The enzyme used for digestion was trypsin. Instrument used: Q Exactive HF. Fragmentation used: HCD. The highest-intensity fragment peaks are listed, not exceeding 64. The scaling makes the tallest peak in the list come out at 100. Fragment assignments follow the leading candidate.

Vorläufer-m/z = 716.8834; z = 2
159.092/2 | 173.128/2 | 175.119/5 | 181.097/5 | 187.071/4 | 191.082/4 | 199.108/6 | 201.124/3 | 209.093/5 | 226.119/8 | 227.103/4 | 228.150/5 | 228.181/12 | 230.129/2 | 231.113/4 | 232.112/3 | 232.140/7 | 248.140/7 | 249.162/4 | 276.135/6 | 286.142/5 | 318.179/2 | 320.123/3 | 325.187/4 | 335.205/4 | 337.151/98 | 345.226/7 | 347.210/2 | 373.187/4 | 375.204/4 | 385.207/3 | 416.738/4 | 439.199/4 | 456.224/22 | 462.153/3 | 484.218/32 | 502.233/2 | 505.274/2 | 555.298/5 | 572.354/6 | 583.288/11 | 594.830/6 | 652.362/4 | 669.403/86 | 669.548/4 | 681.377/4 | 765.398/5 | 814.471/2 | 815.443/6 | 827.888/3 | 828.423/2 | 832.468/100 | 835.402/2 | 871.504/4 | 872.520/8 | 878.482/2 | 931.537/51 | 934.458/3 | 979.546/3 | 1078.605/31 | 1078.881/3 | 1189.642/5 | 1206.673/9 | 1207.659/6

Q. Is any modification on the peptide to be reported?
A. Modifications to report: none.

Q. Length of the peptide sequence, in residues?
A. 12 amino acid residues.

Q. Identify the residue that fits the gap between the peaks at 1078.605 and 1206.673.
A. The gap equals 128.068 and corresponds to glutamine (Q), which has a residue mass of 128.059.

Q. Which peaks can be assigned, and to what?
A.
175.12: y1 +R
232.14: y2 +G
345.23: y3 +I
572.35: y5 +NI
669.40: y6 +P
335.21: y6^2
832.47: y7 +Y
416.74: y7^2
931.54: y8 +V
1078.61: y9 +F
1206.67: y10 +Q
652.36: y11^2 +P
227.10: b2 +EP
502.23: b4 +QF
815.44: y7-NH3
1189.64: y10-NH3
209.09: b2-H2O
337.15: b3-H2O
484.22: b4-H2O
583.29: b5-H2O
199.11: a2
226.12: internal PQ
248.14: internal QF-CO
276.14: internal QF
325.19: internal PNI
373.19: internal PQF
375.20: internal QFV

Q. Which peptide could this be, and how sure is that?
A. EPQFVYPNIIGR, 0.99

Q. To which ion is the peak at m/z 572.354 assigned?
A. The peak at m/z 572.354 is the ion y5, which here means the last 5 residues (NIIGR), charge 1+.